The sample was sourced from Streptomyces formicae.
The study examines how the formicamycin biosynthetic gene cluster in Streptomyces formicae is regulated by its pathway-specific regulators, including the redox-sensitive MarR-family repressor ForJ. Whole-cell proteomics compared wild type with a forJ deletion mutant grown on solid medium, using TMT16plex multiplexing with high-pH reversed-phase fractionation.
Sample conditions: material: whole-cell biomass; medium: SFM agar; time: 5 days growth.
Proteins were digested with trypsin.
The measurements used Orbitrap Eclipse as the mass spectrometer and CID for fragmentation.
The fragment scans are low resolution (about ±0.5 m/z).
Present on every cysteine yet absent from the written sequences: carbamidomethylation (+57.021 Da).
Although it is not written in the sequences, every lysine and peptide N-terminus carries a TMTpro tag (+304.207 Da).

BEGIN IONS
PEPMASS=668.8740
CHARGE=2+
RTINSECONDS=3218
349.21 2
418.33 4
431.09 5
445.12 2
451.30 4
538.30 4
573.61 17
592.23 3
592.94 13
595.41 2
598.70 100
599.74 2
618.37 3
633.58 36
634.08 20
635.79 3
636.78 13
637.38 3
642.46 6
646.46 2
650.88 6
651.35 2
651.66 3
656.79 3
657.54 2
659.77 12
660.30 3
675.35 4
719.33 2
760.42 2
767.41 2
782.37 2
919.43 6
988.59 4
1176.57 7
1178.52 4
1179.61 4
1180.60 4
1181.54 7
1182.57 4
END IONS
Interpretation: IAEAAVESSR, 0.90
Precursor mass error: +1.2 ppm
Share of listed intensity explained: 11%
Bond coverage: 4 of 9
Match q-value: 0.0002
Organism: Streptomyces formicae
Neutral mass: 1335.733 Da
Order not fixed by the main ion series: A2-E3, V6-E7, S8-R10
Matched peaks: y3 at 349.21; b1 at 418.33; b3 at 618.37; precursor-H2O(2+) at 659.77; y7 at 719.33; b5 at 760.42; y9 at 919.43; b7 at 988.59